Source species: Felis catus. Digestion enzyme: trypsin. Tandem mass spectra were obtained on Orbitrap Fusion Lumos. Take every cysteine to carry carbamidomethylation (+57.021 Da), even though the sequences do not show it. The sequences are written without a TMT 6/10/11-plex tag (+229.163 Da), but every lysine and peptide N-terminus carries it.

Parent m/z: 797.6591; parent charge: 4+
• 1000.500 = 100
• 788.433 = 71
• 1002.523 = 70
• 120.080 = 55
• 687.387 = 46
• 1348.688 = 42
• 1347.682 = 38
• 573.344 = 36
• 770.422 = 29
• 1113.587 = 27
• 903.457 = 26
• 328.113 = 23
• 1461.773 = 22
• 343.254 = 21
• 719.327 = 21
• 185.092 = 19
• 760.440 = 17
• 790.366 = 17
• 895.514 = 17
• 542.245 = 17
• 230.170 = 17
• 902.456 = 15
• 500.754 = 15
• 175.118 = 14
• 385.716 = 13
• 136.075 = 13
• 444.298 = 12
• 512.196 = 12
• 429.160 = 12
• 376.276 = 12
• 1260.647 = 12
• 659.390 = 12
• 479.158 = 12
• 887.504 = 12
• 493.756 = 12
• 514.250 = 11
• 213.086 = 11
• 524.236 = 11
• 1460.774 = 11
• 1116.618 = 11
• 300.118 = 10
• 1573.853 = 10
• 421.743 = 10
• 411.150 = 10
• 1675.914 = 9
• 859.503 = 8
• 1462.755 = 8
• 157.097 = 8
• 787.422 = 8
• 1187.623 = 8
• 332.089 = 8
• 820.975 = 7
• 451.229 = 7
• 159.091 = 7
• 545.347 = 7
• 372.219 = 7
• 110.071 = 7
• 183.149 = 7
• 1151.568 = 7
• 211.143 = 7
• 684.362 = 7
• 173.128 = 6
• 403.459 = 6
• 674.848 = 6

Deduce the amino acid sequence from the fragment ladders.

The 4+ precursor ion, m/z 797.6591, has neutral mass 3186.607 Da.

y ladder, starting at 19.018 for water plus a proton, read from the C-terminus:
y1 175.118: +156.100 = R
y3 451.229: +276.111 = a mass that would fit E + F
y5 719.327: +268.098 = a mass that would fit H + M
y6 790.366: +71.039 = A
y7 903.457: +113.091 = L/I
y8 1000.500: +97.043 = P
y9 1113.587: +113.087 = L/I
y10 1260.647: +147.060 = F
y11 1347.682: +87.035 = S
y12 1460.774: +113.092 = L/I
y13 1573.853: +113.079 = L/I
Last y ion to whole peptide (MH+): 1613.76 = an unresolved gap

b-ion ladder, read starting at the N-terminus, from a single proton (1.007):
b1 343.254: +342.247 = L/I with the terminal +229.16
b2 444.298: +101.044 = T
b3 573.344: +129.046 = E
b4 687.387: +114.043 = N
b5 788.433: +101.046 = T
b6 887.504: +99.071 = V
b7 1002.523: +115.019 = D

b 1002.523 plus y 1573.853 differs from the neutral mass plus two protons by 612.25 = an unresolved gap

Putting the steps together: LTENTVD[612.25]LLSFLPLA[268.098][276.111]R. This is not a full sequence. Any L could be I.

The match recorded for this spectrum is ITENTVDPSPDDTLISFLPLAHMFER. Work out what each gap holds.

Gap 612.25 -> PSPDDT (612.239)
Gap 268.098 -> HM (268.099)
Gap 276.111 -> FE (276.111)
Its calculated mass is 3186.611 Da, and the precursor gives 3186.607.

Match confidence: 0.99
What each peak is:
| m/z | ion |
|---|---|
| 110.071 | immonium H |
| 120.080 | immonium F |
| 157.097 | internal-PS-CO |
| 175.118 | y1+ |
| 183.149 | internal-LP-CO |
| 185.092 | internal-PS |
| 211.143 | internal-LP |
| 213.086 | internal-DP |
| 230.170 | cleaved tag |
| 300.118 | internal-DPS |
| 328.113 | internal-PDD |
| 343.254 | b1+ |
| 429.160 | internal-PDDT |
| 444.298 | b2+ |
| 451.229 | y3+ |
| 500.754 | y8++ |
| 512.196 | internal-PSPDD |
| 542.245 | internal-PDDTL |
| 545.347 | a3+ |
| 573.344 | b3+ |
| 659.390 | a4+ |
| 687.387 | b4+ |
| 719.327 | y5+ |
| 760.440 | a5+ |
| 770.422 | b5-H2O+ |
| 787.422 | y13++ |
| 788.433 | b5+ |
| 790.366 | y6+ |
| 859.503 | a6+ |
| 887.504 | b6+ |
| 903.457 | y7+ |
| 1000.500 | y8+ |
| 1002.523 | b7+ |
| 1113.587 | y9+ |
| 1260.647 | y10+ |
| 1347.682 | y11+ |
| 1348.688 | y11+ isotope |
| 1460.774 | y12+ |
| 1573.853 | y13+ |